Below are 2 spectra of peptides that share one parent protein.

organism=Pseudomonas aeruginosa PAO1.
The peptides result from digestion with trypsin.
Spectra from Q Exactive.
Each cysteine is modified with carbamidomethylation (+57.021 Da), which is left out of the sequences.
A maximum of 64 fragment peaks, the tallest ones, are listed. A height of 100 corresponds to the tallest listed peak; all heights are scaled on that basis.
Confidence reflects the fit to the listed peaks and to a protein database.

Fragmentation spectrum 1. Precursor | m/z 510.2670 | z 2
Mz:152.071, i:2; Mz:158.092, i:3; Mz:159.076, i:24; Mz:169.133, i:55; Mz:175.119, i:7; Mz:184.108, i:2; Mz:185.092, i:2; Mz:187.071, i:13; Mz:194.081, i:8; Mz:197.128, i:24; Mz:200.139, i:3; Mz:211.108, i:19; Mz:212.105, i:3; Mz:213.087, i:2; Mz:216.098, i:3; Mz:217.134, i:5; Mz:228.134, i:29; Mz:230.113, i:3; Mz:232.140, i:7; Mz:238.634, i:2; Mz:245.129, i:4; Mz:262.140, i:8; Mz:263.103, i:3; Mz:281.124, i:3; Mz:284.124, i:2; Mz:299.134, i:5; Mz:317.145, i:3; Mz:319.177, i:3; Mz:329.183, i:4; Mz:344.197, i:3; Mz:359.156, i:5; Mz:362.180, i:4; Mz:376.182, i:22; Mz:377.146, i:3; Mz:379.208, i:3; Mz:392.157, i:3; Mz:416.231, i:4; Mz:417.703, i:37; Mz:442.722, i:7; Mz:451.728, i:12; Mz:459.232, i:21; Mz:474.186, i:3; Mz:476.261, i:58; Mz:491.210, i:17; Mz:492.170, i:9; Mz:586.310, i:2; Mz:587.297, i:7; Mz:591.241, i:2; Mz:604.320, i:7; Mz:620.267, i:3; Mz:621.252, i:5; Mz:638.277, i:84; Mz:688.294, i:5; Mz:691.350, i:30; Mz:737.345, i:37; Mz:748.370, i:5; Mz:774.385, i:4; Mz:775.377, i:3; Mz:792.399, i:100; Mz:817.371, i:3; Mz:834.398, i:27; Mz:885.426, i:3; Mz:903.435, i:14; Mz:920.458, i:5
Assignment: VQTSQPFGR (confidence 99%)
Peak annotations: 792.40 (y7), 476.26 (y4), 691.35 (y6), 228.13 (b2), 459.23 (y4-NH3), 211.11 (b2-NH3), 903.44 (y8-NH3), 451.73 (y8-H2O 2+), 587.30 (y5-NH3), 604.32 (y5), 175.12 (y1), 232.14 (y2), 920.46 (y8), 299.13 (internal QTS-H2O), 217.13 (internal PF-CO), 329.18 (b3), 774.39 (y7-H2O), 245.13 (internal PF), 362.18 (y3-NH3), 775.38 (y7-NH3), 317.15 (internal QTS), 379.21 (y3), 158.09 (y1-NH3), 230.11 (internal QT), 200.14 (a2), 216.10 (internal SQ), 238.63 (y4 2+)
Further peaks fit a co-eluting peptide: GEPVFDNDK [z=2] - 187.07 (b2), 262.14 (y2), 284.12 (b3), 376.18 (y3), 491.21 (y4), 638.28 (y5), 737.35 (y6), 834.40 (y7)

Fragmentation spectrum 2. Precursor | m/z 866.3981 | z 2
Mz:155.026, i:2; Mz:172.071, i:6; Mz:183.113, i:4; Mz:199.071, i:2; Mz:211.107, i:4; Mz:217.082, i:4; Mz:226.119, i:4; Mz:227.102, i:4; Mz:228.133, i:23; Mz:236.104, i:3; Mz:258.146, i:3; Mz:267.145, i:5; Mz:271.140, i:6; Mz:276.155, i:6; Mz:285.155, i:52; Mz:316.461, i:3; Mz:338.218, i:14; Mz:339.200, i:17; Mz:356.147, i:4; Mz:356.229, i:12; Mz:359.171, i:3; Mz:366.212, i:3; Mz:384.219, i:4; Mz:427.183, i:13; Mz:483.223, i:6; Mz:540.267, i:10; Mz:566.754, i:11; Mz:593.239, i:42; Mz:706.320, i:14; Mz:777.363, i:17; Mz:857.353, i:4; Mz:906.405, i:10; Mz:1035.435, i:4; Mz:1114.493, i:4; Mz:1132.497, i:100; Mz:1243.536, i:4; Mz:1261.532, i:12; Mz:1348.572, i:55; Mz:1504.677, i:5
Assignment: LNGVSEPEEAISDDEK (confidence 99%)
Peak annotations: 1132.50 (y10), 1348.57 (y12), 285.16 (b3), 593.24 (y5), 228.13 (b2), 777.36 (y7), 706.32 (y6), 427.18 (internal PEEA), 1261.53 (y11), 356.23 (a4), 566.75 (y10 2+), 906.41 (y8), 540.27 (internal PEEAI), 172.07 (internal NG), 276.16 (y2), 271.14 (internal NGV), 267.15 (b3-H2O), 1504.68 (y14), 1114.49 (y10-H2O), 384.22 (b4), 217.08 (internal SE), 1243.54 (y11-H2O), 211.11 (b2-NH3), 1035.44 (y9), 356.15 (internal EPE), 227.10 (internal EP), 366.21 (b4-H2O), 258.15 (y2-H2O), 199.07 (internal SE-H2O)

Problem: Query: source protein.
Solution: Periplasmic chaperone PpiD (ppiD, Q9I2T8).

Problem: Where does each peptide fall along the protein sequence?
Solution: VQTSQPFGR (418-426), LNGVSEPEEAISDDEK (574-589).

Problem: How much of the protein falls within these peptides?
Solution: Coverage 4% (25/621 residues).